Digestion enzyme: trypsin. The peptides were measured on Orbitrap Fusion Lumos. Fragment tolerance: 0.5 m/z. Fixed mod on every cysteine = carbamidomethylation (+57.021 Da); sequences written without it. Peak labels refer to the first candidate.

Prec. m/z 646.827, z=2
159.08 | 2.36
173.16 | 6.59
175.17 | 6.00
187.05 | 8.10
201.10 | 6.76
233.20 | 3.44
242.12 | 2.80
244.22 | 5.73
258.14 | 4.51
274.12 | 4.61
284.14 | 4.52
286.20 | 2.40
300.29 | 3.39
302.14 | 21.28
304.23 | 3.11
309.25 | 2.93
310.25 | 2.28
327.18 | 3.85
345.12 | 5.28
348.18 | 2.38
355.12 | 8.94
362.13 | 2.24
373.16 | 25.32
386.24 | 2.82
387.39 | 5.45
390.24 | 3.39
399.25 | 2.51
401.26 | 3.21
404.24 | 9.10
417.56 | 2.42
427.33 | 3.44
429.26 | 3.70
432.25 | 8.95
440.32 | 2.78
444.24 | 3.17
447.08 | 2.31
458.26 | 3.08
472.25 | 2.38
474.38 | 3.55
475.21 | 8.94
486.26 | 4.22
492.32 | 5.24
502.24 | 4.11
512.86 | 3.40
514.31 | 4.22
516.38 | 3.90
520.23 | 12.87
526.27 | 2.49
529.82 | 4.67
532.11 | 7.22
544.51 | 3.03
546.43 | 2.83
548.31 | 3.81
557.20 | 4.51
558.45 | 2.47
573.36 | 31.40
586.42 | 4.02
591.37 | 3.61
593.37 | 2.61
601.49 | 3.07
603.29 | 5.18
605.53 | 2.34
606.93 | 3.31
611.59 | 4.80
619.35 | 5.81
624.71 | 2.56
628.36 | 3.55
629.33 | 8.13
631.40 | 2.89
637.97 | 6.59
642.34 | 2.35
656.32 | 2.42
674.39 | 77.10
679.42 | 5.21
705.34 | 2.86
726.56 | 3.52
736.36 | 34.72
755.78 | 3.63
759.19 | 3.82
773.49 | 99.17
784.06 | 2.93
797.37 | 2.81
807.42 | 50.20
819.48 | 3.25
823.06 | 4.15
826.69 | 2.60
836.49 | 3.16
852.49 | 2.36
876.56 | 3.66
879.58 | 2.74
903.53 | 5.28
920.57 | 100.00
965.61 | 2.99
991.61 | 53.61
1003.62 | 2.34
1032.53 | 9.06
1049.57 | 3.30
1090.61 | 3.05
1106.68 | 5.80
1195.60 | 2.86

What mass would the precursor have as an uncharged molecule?
1291.639 Da, found by subtracting 1.00728 from the m/z and multiplying the difference by 2.

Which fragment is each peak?
y1 +R 175.17, y4 +EIV 516.38, y5 +G 573.36, y6 +T 674.39, y7 +V 773.49, y8 +F 920.57, y9 +A 991.61, b2 +DG 173.16, b3 +E 302.14, b4 +A 373.16, b5 +F 520.23, b6 +V 619.35, y8-NH3 903.53, b3-H2O 284.14, b4-H2O 355.12, b5-H2O 502.24, a5 492.32, a6 591.37, a11 1090.61

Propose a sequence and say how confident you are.
DGEAFVTGEIVR [0.99]

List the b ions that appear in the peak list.
b2, b3, b4, b5 and b6.

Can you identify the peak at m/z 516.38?
Peak at m/z 516.38, assigned y4: the last 4 residues (EIVR), charge 1+.